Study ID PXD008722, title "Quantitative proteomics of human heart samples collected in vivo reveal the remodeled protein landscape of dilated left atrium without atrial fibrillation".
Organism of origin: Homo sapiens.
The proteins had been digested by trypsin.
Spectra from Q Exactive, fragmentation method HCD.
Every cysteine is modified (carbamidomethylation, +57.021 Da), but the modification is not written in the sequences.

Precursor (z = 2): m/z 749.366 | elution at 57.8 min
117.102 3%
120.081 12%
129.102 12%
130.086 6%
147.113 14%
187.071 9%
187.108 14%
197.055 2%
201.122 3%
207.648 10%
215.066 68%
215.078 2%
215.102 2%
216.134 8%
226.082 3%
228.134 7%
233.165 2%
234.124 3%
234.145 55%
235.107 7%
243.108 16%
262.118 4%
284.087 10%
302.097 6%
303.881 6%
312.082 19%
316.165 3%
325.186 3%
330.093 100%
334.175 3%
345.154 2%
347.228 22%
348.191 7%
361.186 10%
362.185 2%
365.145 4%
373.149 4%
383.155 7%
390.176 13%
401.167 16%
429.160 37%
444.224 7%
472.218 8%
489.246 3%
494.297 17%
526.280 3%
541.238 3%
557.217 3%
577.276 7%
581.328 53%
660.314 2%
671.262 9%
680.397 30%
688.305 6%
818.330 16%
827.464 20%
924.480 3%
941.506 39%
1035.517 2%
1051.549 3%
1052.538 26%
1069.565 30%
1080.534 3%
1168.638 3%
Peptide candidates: {"(+27.99)-DADVQNFVSFISK": "90%"}
Modifications: formylation on the N-terminus | Chemical formula: C67H100N16O23 | Cleavages seen: 11 of 12 | Protein match: Enoyl-CoA delta isomerase 1, mitochondrial (ECI1, P42126) | Protein positions: 271-283 | Species: Homo sapiens | Precursor neutral mass: 1496.717 Da
Ion assignments: Imm-F = 120.081, y1-H2O = 129.102, y1-NH3 = 130.086, y1 = 147.113, a2 = 187.071, internal VS = 187.108, b2-H2O = 197.055, internal IS = 201.122, b2 = 215.066, internal DV = 215.102, y2-H2O = 216.134, internal VQ = 228.134, internal NF-CO = 234.124, y2 = 234.145, internal SF = 235.107, internal QN = 243.108, internal NF = 262.118, a3 = 302.097, b3-H2O = 312.082, internal FVS-H2O = 316.165, b3 = 330.093, internal FVS = 334.175, y3 = 347.228, internal SFI = 348.191, internal NFV = 361.186, internal QNF = 390.176, a4 = 401.167, b4 = 429.160, internal VQNF = 489.246, y4 = 494.297, y9-H2O^2+ = 526.280, b5 = 557.217, y5 = 581.328, b6 = 671.262, y6 = 680.397, b7 = 818.330, y7 = 827.464, y8-NH3 = 924.480, y8 = 941.506, y9-H2O = 1051.549, y9-NH3 = 1052.538, y9 = 1069.565, y10 = 1168.638